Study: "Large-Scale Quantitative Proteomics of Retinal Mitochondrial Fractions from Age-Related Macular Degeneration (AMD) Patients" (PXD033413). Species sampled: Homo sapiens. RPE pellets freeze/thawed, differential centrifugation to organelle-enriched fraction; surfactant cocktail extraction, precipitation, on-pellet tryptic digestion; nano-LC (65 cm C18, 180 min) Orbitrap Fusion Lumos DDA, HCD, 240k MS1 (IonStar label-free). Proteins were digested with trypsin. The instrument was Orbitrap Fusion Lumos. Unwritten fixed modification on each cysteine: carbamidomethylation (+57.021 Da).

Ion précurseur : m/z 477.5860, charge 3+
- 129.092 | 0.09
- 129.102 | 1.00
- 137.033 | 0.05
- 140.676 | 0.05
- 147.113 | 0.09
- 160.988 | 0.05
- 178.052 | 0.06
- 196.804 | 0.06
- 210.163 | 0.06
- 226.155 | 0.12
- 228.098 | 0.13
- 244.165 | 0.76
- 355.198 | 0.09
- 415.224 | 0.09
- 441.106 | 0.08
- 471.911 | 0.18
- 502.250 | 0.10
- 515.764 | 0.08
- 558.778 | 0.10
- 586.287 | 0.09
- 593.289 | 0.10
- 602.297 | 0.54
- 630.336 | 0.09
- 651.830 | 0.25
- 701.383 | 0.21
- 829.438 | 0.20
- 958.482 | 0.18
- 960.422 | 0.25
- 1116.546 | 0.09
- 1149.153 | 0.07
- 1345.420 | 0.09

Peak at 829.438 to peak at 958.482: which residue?
Measured gap 129.044 versus residue mass 129.043: a match to glutamate (E).

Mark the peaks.
129.102 (y1-H2O); 147.113 (y1); 226.155 (y2-H2O); 244.165 (y2); 355.198 (y3-H2O); 415.224 (y8 2+); 471.911 (prec-NH3 3+); 502.250 (y4); 558.778 (y11 2+); 593.289 (y12-H2O 2+); 602.297 (y12 2+); 651.830 (y13 2+); 701.383 (y6); 829.438 (y8); 958.482 (y9); 1116.546 (y11)

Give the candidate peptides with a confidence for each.
KVSSAEGAAKEEPK (secure)

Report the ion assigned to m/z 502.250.
m/z 502.250 is due to y4, that is, the last 4 residues (EEPK), charge 1+.